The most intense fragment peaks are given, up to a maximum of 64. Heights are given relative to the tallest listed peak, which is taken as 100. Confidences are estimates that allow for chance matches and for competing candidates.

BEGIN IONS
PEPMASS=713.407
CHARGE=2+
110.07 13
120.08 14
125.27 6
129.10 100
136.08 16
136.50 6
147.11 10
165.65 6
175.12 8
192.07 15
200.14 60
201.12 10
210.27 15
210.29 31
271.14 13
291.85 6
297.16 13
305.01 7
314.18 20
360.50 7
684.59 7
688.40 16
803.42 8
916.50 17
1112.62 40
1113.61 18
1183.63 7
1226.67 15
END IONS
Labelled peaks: 175.12 = y1 +R, 688.40 = y6, 803.42 = y7 +D, 916.50 = y8 +I, 1112.62 = y10 +PV, 1226.67 = y11 +N, 200.14 = b2 +AK, 314.18 = b3 +N, 297.16 = b3-NH3
Peptide: AKNPVIDTLELGR
Estimated probability: 0.99
PTMs: none | Molecular formula: C62H108N18O20 | Backbone bonds with an ion: 6 of 12 | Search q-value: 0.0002 | Source protein: DNA polymerase III PolC-type (polC, P13267) | Location: 527-539 | Species: Bacillus subtilis

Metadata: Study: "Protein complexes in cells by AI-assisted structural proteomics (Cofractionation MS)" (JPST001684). The sample under study is from Bacillus subtilis subsp. subtilis str. 168. The sample: strain: 168. The digestion used trypsin. The peptides were measured on Q Exactive.